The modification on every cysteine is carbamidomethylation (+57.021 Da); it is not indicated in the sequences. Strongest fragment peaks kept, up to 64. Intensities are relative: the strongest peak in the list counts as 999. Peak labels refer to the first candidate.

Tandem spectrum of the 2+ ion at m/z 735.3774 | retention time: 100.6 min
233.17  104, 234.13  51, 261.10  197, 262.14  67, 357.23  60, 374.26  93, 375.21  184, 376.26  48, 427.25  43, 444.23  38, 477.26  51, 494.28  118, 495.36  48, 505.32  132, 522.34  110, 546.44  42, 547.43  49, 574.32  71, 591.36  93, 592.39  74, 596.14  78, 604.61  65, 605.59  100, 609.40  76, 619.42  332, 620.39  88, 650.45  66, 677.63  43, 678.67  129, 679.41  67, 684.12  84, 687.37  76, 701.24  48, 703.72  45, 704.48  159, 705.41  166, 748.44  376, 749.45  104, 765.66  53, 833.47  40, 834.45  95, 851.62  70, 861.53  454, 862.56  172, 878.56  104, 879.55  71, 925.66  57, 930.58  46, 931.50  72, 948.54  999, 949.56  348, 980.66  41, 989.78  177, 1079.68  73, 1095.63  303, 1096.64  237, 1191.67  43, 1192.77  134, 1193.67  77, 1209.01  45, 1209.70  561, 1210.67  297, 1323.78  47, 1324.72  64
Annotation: 233.17 = a2; 261.10 = y2 or b2; 374.26 = y3; 375.21 = b3; 376.26 = b3 M+1; 494.28 = a4; 505.32 = y4 or b4-NH3; 522.34 = b4; 591.36 = b5-H2O; 605.59 = y10(2+); 609.40 = b5; 619.42 = y5; 620.39 = y5 M+1; 704.48 = b6-H2O; 705.41 = b6-NH3; 748.44 = y6; 749.45 = y6 M+1; 833.47 = b7-H2O; 834.45 = b7-NH3; 851.62 = b7; 861.53 = y7; 862.56 = y7 M+1; 930.58 = y8-H2O; 931.50 = y8-NH3; 948.54 = y8; 949.56 = y8 M+1; 1079.68 = b9-NH3; 1095.63 = y9; 1209.70 = y10; 1210.67 = y10 M+1; 1323.78 = b11
Top candidate: LFNFSLENMLNK (very high)
Modifications: none; Formula: C67H104N16O19S; Theoretical neutral mass: 1468.7384 Da; Precursor error: +1.2 ppm; Bonds covered: 8 of 11; Protein: ATPase dynein-related AAA domain-containing protein (mhp696, Q5ZZL2); Position in protein: 542-553; Stretches of unproven order: L1-F2, N8-M9, L10-N11

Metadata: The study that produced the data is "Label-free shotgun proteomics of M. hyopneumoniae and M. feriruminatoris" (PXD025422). Species in the dataset: Mesomycoplasma hyopneumoniae 232 and Mycoplasma feriruminatoris. Conditions of this sample: strain: 232; material: cells; medium: Hayflick medium without glucose with 0.5% sodium pyruvate; time: 48 h growth. Protease used: trypsin. The peptide ions were fragmented by CID; the mass spectrometer was LTQ Orbitrap Velos. Fragments were measured at unit resolution, so match them within 0.5 m/z.